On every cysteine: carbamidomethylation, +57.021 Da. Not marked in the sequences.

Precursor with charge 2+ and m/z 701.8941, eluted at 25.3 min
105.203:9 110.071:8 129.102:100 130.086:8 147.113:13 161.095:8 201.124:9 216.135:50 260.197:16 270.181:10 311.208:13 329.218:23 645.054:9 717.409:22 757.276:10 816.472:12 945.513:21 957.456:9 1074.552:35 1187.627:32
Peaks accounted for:
mz,ion
129.102,y1-H2O
130.086,y1-NH3
147.113,y1
201.124,internal-TV
216.135,b2
260.197,y2
311.208,b3-H2O
329.218,b3
717.409,y7
816.472,y8
945.513,y9
1074.552,y10
Putative peptide: SKIEEVGATVELK
How sure: very strong, 99%
Modified residues: none; Chemical formula: C61H107N15O22; Monoisotopic mass: 1401.7715 Da; Precursor mass error: +1.5 ppm; Share of listed intensity explained: 78%; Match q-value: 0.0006; From protein: Large ribosomal subunit protein bL12 (rplL, E6MHS8); Protein positions: 113-125; Organism: Pseudoramibacter alactolyticus

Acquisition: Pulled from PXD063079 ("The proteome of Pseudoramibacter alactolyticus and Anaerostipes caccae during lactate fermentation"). Species in the dataset: Anaerostipes caccae and Pseudoramibacter alactolyticus. Proteomics of the chain-elongating bacteria Pseudoramibacter alactolyticus and Anaerostipes caccae grown on lactate with added acetate. For P. alactolyticus, the effect of leaving out acetate on the soluble proteome was also tested by comparing cultures grown on lactate with and without acetate. Sample details: material: cells; time: mid-exponential phase. The proteins had been digested by trypsin. Instrument: Q Exactive (fragmentation by HCD).